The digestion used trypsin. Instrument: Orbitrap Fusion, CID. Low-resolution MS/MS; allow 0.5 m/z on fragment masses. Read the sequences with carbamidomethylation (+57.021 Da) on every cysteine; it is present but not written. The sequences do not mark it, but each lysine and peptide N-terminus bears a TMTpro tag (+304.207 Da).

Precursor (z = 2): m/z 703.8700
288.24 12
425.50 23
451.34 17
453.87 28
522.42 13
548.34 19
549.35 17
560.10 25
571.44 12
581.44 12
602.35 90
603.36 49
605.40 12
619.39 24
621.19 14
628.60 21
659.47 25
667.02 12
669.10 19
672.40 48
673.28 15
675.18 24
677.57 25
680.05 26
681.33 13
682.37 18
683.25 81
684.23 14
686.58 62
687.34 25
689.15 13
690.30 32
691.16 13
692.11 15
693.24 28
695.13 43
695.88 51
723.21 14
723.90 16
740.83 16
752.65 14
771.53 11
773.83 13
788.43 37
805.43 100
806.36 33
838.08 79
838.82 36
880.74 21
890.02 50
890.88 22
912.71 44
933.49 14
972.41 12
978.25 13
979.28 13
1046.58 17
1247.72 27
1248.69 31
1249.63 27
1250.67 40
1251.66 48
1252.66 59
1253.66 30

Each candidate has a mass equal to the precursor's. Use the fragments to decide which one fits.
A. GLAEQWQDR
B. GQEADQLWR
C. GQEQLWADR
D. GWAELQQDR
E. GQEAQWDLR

Answer: B

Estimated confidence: highly likely, 95%
Explained peaks: 805.43 [b5], 602.35 [y4], 672.40 [b4-H2O], 695.13 [precursor-H2O 2+], 788.43 [y6], 806.36 [b5 isotope], 690.30 [b4], 619.39 [b3], 1046.58 [b7], 673.28 [b4-H2O isotope], 933.49 [b6], 691.16 [b4 isotope]